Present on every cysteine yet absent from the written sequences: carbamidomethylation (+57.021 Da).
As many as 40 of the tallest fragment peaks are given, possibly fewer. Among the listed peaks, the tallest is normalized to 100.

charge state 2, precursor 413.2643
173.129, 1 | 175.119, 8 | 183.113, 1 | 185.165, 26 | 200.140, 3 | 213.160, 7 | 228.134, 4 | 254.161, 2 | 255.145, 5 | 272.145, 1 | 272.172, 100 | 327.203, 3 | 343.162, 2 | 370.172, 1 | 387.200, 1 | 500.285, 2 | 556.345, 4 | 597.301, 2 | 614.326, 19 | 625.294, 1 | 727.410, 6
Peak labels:
mz,ion
272.172,y2
185.165,internal IV-28
175.119,y1
213.160,internal IV
255.145,y2-17
254.161,y2-18
500.285,y4
370.172,y3-17
387.200,y3
Candidate sequences:
1. IIVIDPR	probable, 85%
PTMs: none
Bonds covered: 4 of 6

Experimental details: This one is from Moorella thermoacetica ATCC 39073. Cleavage enzyme: trypsin. How were the spectra acquired? On Orbitrap Fusion Lumos, using HCD.